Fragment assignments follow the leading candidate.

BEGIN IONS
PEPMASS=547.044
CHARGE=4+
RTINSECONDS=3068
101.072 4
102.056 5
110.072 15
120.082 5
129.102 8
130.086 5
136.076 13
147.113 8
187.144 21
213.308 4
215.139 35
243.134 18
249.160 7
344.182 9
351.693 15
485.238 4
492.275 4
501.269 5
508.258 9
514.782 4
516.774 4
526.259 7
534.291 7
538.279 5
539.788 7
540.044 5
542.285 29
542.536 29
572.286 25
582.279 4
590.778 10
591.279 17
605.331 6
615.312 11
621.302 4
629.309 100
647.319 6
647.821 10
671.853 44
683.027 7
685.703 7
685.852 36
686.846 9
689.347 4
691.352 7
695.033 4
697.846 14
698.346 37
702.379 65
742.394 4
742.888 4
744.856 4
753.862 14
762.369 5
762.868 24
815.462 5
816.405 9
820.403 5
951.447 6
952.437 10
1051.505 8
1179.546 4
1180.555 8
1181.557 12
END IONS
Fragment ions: 147.11 = y1, 534.29 = y6, 605.33 = y7, 702.38 = y8, 351.69 = y8++, 815.46 = y9, 816.41 = b6, 508.26 = b9++, 572.29 = b10++, 629.31 = b11++, 685.85 = b12++, 742.39 = b13++, 129.10 = y1-H2O, 130.09 = y1-NH3, 542.54 = prec-H2O++++, 485.24 = PASTGA internal, 101.07 = Imm-Q
Possible sequences:
1. LW[+31.9898]RDGRGAAQNIIPASTGAAK (prob. 0.80)
Precursor neutral mass: 2184.147 Da

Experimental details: Material from Mus musculus was analysed. Brain regions lysed in SDS; MED FASP digestion with LysC then trypsin without cysteine alkylation; LC-MS/MS on Q Exactive HF; MaxQuant analysis with total protein approach quantification. Digestion of the proteins employed trypsin. The mass spectrometer used was Q Exactive HF, with HCD as the fragmentation method.